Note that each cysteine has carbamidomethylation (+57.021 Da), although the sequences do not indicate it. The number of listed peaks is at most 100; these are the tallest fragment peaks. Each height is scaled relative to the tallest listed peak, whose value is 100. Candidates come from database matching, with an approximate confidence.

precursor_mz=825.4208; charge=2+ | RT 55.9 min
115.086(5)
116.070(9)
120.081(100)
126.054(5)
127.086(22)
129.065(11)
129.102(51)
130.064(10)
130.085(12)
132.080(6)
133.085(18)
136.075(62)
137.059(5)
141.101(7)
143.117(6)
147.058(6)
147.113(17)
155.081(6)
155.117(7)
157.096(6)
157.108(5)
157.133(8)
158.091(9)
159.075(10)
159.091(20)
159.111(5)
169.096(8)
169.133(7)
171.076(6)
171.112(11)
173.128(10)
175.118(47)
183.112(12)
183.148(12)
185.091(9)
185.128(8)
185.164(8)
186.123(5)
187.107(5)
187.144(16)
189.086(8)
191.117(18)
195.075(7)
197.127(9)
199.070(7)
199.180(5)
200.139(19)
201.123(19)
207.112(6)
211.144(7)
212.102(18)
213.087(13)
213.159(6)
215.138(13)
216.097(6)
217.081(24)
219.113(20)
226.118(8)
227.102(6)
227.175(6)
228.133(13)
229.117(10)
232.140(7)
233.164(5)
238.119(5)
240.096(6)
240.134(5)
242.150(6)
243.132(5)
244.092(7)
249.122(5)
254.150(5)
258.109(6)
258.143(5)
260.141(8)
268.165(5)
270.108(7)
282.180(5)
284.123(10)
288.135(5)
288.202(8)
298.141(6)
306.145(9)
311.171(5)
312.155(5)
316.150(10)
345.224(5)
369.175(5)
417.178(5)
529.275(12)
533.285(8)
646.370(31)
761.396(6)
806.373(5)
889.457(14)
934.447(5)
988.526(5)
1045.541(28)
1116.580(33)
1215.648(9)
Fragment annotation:
  175.118 y1
  232.140 y2
  345.224 y3
  533.285 y5
  646.370 y6
  988.526 y9
  1045.541 y10
  1116.580 y11
  1215.648 y12
  219.113 b2
  306.145 b3
  157.108 y1-18
  158.091 y1-17
  288.135 b3-18
  417.178 b4-18
  191.117 a2
  228.133 int. VAG
  298.141 int. SEV-18
  316.150 int. SEV
  120.081 imm F
ID: FASEVAGVQDLGMLGR
Conf.: firm, 99%
Precursor mass error: +1.7 ppm
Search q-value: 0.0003
Order taken from the database: F1-A2, V8-D10, G12-M13

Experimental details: The peptides come from proteins digested with trypsin. Ions fragmented via HCD.